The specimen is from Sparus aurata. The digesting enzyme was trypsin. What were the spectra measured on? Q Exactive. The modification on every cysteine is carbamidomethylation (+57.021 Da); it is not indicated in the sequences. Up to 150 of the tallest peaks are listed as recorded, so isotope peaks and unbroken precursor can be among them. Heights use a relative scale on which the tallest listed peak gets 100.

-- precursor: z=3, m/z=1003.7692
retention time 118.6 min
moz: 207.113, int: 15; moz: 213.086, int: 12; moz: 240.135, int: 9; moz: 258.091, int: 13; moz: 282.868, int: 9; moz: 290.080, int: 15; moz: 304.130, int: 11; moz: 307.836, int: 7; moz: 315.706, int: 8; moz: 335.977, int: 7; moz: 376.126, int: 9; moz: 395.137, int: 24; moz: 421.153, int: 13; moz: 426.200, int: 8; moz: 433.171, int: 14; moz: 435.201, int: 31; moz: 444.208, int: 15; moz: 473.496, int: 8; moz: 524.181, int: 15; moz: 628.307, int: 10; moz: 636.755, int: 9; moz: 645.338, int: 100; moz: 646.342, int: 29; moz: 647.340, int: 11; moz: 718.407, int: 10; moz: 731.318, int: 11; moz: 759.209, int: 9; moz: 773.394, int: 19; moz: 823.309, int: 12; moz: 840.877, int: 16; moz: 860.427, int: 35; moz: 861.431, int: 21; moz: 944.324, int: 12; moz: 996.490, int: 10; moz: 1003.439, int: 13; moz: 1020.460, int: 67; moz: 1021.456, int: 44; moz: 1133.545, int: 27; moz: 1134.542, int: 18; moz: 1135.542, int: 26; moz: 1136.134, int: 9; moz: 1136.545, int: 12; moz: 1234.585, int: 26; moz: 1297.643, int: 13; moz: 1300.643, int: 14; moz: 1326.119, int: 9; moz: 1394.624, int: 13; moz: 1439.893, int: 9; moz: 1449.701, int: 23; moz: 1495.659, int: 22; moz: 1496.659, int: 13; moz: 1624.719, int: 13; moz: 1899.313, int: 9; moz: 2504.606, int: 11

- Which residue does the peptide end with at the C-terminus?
  R, arginine.

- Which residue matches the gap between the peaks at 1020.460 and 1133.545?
  Difference 113.085, in line with leucine or isoleucine (L/I) (residue mass 113.084).

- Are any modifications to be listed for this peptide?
  No, none.

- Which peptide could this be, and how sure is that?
    AYCEPCYINTLETCTICSQPIMER [0.99]

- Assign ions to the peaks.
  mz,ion
207.113,a2
258.091,internal PC
290.080,internal CE
376.126,internal CSQ
395.137,b3
421.153,internal PCY
435.201,y3
524.181,b4
628.307,y5-NH3
645.338,y5
646.342,y5 iso1
647.340,y5 iso2
773.394,y6
860.427,y7
861.431,y7 iso1
944.324,b7
1020.460,y8
1021.456,y8 iso1
1133.545,y9
1134.542,y9 iso1
1135.542,y9 iso2
1136.545,y9 iso3
1234.585,y10
1394.624,y11
1495.659,y12
1496.659,y12 iso1
1624.719,y13

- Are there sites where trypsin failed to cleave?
  Missed sites: 0.

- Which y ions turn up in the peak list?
  y3, y5, y6, y7, y8, y9, y10, y11, y12 and y13.

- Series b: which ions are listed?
  b3, b4 and b7.

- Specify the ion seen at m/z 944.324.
  Identity of m/z 944.324: b7 - the first 7 residues (AYCEPCY), charge 1+.